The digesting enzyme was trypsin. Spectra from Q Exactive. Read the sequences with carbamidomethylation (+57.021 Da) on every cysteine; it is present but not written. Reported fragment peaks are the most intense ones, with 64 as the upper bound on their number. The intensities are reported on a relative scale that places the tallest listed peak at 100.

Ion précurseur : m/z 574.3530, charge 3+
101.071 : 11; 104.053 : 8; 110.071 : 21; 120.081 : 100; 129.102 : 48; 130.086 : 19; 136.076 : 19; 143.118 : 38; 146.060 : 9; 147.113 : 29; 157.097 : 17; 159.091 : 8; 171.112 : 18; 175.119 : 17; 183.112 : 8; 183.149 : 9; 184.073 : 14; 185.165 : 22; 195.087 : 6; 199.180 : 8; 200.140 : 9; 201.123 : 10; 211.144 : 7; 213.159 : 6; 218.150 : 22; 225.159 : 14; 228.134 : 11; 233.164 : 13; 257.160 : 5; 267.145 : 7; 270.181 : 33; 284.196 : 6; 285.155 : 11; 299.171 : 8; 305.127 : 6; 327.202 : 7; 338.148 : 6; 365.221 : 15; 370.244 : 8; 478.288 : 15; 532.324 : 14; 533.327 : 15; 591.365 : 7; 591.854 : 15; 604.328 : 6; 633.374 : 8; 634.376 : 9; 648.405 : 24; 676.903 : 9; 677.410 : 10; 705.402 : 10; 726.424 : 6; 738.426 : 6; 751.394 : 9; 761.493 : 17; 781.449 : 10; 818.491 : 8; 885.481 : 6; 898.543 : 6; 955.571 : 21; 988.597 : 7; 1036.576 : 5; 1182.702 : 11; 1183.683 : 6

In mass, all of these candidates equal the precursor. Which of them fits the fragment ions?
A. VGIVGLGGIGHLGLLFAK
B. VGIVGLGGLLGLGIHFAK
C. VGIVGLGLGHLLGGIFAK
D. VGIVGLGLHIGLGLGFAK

VGIVGLGGIGHLGLLFAK (A). b and y ion matches: 14 for A, 12 for B, 12 for C and 10 for D.

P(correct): 99%
Peaks accounted for:
  110.071 Imm-H
  120.081 Imm-F
  129.102 a2
  130.086 y1-NH3
  143.118 int(GI-CO)
  147.113 y1
  157.097 b2
  171.112 int(GI)
  183.112 y3^2+
  185.165 int(IV-CO)
  195.087 int(GH)
  200.140 y2-H2O
  201.123 y2-NH3
  213.159 int(IV)
  218.150 y2
  228.134 int(GLG)
  270.181 b3
  284.196 int(LGL)
  285.155 int(GLGG)
  327.202 int(GIVG)
  365.221 y3
  478.288 y9^2+
  591.854 y12^2+
  648.405 y6
  676.903 y14^2+
  677.410 y14^2+ isotope
  761.493 y7
  898.543 y8
  955.571 y9
  1182.702 y12